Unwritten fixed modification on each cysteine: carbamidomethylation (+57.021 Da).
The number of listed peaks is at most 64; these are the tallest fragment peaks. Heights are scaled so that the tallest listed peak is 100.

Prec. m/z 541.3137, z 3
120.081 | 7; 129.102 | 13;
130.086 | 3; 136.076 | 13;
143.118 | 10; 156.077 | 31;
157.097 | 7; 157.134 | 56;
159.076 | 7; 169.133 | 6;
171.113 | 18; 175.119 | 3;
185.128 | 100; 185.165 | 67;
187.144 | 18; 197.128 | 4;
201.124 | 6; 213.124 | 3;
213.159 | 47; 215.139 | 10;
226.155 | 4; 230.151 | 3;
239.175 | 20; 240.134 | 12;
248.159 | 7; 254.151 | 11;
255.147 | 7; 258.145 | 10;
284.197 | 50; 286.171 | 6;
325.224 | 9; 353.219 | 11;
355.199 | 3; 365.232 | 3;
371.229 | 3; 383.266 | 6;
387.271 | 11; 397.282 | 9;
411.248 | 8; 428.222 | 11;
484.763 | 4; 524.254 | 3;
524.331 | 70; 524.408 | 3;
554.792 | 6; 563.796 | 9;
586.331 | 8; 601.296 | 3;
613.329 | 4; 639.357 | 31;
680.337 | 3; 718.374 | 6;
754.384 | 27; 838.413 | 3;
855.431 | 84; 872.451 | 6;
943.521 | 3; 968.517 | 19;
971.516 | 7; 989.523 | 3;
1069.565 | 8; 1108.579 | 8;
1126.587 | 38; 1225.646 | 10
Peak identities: 156.08 y1 +H | 255.15 y2 +V | 411.25 y3 +R | 524.33 y4 +L | 639.36 y5 +D | 754.38 y6 +D | 855.43 y7 +T | 428.22 y7(2+) | 968.52 y8 +I | 484.76 y8(2+) | 1069.57 y9 +T | 1126.59 y10 +G | 563.80 y10(2+) | 1225.65 y11 +V | 613.33 y11(2+) | 185.13 b2 +IA | 284.20 b3 +V | 397.28 b4 +L | 838.41 y7-17 | 1108.58 y10-18 | 554.79 y10-18(2+) | 157.13 a2 | 129.10 int VG-28 | 143.12 int AV-28 | 157.10 int VG | 159.08 int GT | 171.11 int AV | 185.17 int VL-28 | 187.14 int TI-28 | 197.13 int TI-18 | 213.16 int VL | 215.14 int TI | 240.13 int VGT-18 | 258.15 int VGT | 371.23 int LVGT | 383.27 int AVLV
Candidate peptides: {"IAVLVGTITDDLRVH": "almost certain"}
Molecular formula: C72H124N20O22 | Intensity explained: 83% | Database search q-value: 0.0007 | Precursor neutral mass: 1620.919 Da

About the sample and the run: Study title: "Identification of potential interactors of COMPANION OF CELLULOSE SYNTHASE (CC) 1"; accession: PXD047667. The biological source of the sample is Arabidopsis thaliana. Experimental condition: material: seedlings; time: 10 days growth; medium: liquid half-strength Murashige and Skoog with 1% sucrose; extract: microsomal fraction, anti-GFP immunoprecipitation. Enzyme: trypsin. Acquired on Q Exactive HF with HCD.